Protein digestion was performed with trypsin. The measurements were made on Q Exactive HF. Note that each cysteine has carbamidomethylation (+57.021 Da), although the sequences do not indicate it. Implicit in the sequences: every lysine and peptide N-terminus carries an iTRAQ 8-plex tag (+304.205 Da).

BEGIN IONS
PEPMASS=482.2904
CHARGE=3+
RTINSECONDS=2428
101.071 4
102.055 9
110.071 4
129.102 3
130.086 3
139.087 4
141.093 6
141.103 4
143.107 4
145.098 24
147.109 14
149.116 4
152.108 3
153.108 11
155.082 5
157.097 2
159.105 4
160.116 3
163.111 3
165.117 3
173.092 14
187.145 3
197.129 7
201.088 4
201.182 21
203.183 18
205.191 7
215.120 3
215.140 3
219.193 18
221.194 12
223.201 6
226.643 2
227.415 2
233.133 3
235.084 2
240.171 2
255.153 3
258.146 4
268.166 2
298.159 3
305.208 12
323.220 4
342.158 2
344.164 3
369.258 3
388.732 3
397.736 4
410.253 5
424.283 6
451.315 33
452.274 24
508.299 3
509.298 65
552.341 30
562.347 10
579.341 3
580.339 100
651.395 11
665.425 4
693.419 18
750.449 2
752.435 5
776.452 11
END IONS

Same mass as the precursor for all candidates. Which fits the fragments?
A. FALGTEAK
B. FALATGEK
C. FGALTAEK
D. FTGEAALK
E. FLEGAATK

FGALTAEK, labeled C.

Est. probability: 99%
Assignments: imm(E) 102.06 | internal TA-CO 145.10 | internal TA-H2O 155.08 | internal TA 173.09 | whole tag 305.21 | a1 424.28 | y1 451.32 | b1 452.27 | b2 509.30 | a3 552.34 | y2-H2O 562.35 | b3 580.34 | y3 651.40 | a4 665.43 | b4 693.42 | y4 752.44 | b5-H2O 776.45